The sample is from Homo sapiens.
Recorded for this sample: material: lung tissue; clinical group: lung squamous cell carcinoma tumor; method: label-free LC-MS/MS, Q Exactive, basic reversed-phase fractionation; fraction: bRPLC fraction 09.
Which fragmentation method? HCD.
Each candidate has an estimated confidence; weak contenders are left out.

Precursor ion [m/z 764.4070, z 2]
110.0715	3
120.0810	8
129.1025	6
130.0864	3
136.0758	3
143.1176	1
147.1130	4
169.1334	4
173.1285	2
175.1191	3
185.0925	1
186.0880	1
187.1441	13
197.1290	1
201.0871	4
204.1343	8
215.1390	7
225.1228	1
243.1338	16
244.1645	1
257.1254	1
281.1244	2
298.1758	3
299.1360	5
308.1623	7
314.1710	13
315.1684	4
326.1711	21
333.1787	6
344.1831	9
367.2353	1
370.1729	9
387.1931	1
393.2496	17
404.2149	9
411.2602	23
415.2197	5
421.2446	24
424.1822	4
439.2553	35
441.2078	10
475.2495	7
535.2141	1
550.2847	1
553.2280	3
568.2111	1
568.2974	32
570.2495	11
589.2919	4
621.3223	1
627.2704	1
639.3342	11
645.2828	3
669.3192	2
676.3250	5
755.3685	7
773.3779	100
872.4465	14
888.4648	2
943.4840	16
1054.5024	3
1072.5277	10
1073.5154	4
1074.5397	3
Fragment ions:
147.1130  y1 +K
204.1343  y2 +G
333.1787  y3 +E
404.2149  y4 +A
475.2495  y5 +A
589.2919  y6 +N
676.3250  y7 +S
773.3779  y8 +P
387.1931  y8²⁺
872.4465  y9 +V
943.4840  y10 +A
1072.5277  y11 +E
129.1025  y1-H2O
130.0864  y1-NH3
315.1684  y3-H2O
755.3685  y8-H2O
225.1228  b2-NH3
326.1711  b3-NH3
439.2553  b4-NH3
568.2974  b5-NH3
639.3342  b6-NH3
169.1334  internal-VP-CO
185.0925  internal-PS
186.0880  internal-NA
187.1441  internal-LT-CO
197.1290  internal-VP
201.0871  internal-EA
215.1390  internal-LT
243.1338  internal-IE
257.1254  internal-NAA
281.1244  internal-PSN-H2O
299.1360  internal-PSN
314.1710  internal-IEA
344.1831  internal-TIE
370.1729  internal-PSNA
415.2197  internal-TIEA
441.2078  internal-PSNAA
570.2495  internal-PSNAAE
Suggested sequence: QLTIEAVPSNAAEGK
Assignment confidence: 99%
Close rivals: none
Modifications: none | Error: +3.5 ppm | Backbone bonds with an ion: 11 of 14 | Taxon: Homo sapiens | Residues the ladder does not order: Q1-I4